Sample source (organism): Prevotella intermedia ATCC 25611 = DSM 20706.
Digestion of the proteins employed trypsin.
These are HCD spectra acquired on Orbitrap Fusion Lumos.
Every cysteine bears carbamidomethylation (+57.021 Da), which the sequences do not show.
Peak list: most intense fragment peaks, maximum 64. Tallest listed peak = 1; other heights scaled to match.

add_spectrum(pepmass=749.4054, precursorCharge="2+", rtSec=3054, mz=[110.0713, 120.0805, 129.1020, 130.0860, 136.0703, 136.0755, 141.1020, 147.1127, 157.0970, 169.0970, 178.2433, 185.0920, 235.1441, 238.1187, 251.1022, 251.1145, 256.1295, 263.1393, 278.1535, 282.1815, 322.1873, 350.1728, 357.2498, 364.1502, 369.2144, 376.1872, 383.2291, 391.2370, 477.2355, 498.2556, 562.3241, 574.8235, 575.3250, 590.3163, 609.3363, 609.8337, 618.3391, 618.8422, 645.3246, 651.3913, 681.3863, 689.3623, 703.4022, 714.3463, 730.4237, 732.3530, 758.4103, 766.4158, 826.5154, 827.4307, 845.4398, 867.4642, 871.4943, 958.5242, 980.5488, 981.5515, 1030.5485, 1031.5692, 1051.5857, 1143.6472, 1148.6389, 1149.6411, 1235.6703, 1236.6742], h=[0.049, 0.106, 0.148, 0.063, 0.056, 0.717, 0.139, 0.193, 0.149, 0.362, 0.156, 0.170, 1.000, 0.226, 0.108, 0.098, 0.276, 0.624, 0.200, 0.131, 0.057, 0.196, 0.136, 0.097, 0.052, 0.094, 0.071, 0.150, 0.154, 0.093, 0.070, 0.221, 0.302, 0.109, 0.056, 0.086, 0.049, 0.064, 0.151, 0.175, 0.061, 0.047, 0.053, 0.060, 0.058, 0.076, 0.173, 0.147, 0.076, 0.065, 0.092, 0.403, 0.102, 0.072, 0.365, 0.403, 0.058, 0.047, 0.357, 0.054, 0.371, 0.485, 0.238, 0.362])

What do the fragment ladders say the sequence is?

The uncharged mass of the precursor at m/z 749.4054 (2+) is 1496.796 Da.

y series, read from the C-terminus, beginning at water plus a proton (19.018):
y1 147.1127: +128.0949 = K
y2 278.1535: +131.0408 = M
y3 391.2370: +113.0835 = L/I
y5 651.3913: +260.1543 = a mass that would fit F + L/I
y6 766.4158: +115.0245 = D
y7 867.4642: +101.0484 = T
y8 980.5488: +113.0846 = L/I
y9 1051.5857: +71.0369 = A
y10 1148.6389: +97.0532 = P
y11 1235.6703: +87.0314 = S
How far from the last y ion to MH+? 262.13 = a mass that would fit V + Y

Here is the b series, read from the N-terminus and starting from a proton (1.007):
b2 263.1393: +262.1320 = a mass that would fit V + Y
b3 350.1728: +87.0335 = S

So far the sequence reads <262.1320>SPALTD<260.1543>LMK, with masses in place of the unread parts. L is written for L/I.

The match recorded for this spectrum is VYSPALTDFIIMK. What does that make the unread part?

262.1320: VY, 262.132 by calculation
260.1543: FI, 260.152 by calculation
Calculated mass 1496.795 Da; observed 1496.796 Da.

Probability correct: 0.99
Ion assignments: 120.0805 is F immonium | 129.1020 is y1-H2O | 130.0860 is y1-NH3 | 136.0755 is Y immonium | 141.1020 is internal PA-CO | 147.1127 is y1 | 157.0970 is internal SP-CO | 169.0970 is internal PA | 185.0920 is internal SP | 235.1441 is a2 | 238.1187 is internal SPA-H2O | 251.1022 is internal YS | 256.1295 is internal SPA | 263.1393 is b2 | 278.1535 is y2 | 282.1815 is internal PAL | 350.1728 is b3 | 364.1502 is internal TDF | 369.2144 is internal SPAL | 376.1872 is internal DFI | 383.2291 is internal PALT | 391.2370 is y3 | 477.2355 is internal LTDF | 498.2556 is internal PALTD | 574.8235 is y10++ | 575.3250 is y10++ iso1 | 609.3363 is y11-H2O++ | 618.3391 is y11++ | 618.8422 is y11++ iso1 | 645.3246 is internal PALTDF | 651.3913 is y5 | 766.4158 is y6 | 867.4642 is y7 | 980.5488 is y8 | 981.5515 is y8 iso1 | 1051.5857 is y9 | 1148.6389 is y10 | 1149.6411 is y10 iso1 | 1235.6703 is y11 | 1236.6742 is y11 iso1